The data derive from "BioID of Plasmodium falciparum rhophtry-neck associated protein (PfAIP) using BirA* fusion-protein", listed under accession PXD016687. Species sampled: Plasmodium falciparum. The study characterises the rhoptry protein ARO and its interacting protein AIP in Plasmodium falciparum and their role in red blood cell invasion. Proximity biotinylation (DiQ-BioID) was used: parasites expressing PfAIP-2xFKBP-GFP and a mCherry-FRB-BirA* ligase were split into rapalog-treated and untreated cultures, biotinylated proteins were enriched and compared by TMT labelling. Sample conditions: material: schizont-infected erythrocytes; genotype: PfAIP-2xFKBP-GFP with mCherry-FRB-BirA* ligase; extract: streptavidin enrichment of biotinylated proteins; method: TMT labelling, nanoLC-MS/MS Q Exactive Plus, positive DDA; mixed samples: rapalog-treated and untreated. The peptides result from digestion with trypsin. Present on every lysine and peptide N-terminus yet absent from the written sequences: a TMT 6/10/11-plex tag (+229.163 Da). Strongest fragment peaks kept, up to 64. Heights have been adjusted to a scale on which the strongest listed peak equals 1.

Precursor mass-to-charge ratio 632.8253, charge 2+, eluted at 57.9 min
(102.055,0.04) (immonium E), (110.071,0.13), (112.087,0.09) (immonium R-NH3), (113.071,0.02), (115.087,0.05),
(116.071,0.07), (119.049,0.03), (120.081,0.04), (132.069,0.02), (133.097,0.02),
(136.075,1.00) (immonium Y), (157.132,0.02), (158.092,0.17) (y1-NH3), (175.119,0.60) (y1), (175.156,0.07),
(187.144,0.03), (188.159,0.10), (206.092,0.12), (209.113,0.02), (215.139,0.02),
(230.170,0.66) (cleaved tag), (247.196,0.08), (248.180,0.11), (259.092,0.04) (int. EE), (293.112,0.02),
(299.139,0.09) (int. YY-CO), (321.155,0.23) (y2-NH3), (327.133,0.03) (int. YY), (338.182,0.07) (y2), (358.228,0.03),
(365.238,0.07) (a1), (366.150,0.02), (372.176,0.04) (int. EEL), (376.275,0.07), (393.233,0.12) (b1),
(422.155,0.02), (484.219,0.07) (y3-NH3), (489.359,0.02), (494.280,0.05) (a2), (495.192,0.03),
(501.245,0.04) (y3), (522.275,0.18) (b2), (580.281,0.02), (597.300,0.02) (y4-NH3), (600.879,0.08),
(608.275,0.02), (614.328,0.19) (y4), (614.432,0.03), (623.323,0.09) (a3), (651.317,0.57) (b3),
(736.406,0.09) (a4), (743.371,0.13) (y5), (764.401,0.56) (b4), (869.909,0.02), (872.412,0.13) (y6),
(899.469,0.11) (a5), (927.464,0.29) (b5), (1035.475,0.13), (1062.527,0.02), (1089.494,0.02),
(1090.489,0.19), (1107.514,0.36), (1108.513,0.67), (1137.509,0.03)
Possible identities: {"YEELYYR": "99%"}
Modifications: only the fixed ones; Chemical formula: C57[13C]4H86N11[15N]O17; Calculated monoisotopic mass: 1263.6338 Da; Error: +1.7 ppm; Bonds covered: 6 of 6; Organism: Plasmodium falciparum; Neutral mass: 1263.636 Da; Specificity: one end was not made by the enzyme; Order not shown by the fragments: none